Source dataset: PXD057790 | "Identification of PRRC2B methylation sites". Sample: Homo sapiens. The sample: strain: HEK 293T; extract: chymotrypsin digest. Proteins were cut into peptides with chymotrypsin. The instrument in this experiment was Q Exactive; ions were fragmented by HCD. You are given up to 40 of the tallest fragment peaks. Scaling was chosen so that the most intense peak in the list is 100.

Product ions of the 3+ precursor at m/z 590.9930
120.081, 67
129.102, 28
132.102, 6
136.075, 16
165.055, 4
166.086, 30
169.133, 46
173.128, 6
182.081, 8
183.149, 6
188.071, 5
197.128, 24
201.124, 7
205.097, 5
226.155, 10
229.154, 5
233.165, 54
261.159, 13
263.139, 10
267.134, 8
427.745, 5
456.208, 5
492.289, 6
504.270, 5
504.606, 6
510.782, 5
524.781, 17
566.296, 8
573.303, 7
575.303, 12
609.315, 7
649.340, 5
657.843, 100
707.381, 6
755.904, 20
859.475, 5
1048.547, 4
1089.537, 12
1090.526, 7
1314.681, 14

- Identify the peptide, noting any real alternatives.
  - LFPVPKDDSHRVITF, strong, 90%

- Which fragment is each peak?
  166.086 → y1 +F
267.134 → y2 +T
859.475 → y7
1089.537 → y9 +DD
609.315 → y10++ +K
1314.681 → y11 +P
657.843 → y11++
707.381 → y12++ +V
755.904 → y13++ +P
504.270 → y13+++
261.159 → b2 +LF
233.165 → a2
169.133 → int(PV-CO)
197.128 → int(PV)
226.155 → int(PK)
456.208 → int(PKDD)
120.081 → imm F
504.606 → y13+++ M+1